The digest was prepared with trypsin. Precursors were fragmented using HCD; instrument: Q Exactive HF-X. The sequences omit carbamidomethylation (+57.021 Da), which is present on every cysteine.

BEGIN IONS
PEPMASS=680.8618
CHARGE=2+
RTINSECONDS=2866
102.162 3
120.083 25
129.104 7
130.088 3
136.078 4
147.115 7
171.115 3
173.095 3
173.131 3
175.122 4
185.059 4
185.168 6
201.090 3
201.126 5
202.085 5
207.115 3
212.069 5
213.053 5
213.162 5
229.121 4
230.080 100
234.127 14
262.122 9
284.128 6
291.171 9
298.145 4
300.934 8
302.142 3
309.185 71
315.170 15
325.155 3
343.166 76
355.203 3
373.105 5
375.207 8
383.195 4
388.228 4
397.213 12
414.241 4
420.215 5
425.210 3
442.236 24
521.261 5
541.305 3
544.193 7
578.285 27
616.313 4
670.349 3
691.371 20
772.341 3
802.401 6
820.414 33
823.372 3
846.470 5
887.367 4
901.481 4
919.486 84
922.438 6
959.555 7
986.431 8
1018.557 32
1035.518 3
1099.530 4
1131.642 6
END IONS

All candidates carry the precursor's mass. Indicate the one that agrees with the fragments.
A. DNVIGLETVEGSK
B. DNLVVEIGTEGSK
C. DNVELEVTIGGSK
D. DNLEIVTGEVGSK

B, sequence DNLVVEIGTEGSK.

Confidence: very high, 99%
Annotated peaks: 129.104 y(1)-H2O, 130.088 y(1)-NH3, 147.115 y(1), 171.115 int(IG), 185.168 int(LV-CO), 201.126 int(VE-CO), 202.085 a(2), 212.069 b(2)-H2O, 213.053 b(2)-NH3, 213.162 int(LV), 229.121 int(VE), 230.080 b(2), 291.171 y(3), 315.170 a(3), 325.155 b(3)-H2O, 343.166 b(3), 414.241 a(4), 420.215 y(4), 425.210 b(4)-NH3, 442.236 b(4), 521.261 y(5), 541.305 b(5), 578.285 y(6), 670.349 b(6), 691.371 y(7), 802.401 y(8)-H2O, 820.414 y(8), 901.481 y(9)-H2O, 919.486 y(9), 1018.557 y(10), 1131.642 y(11)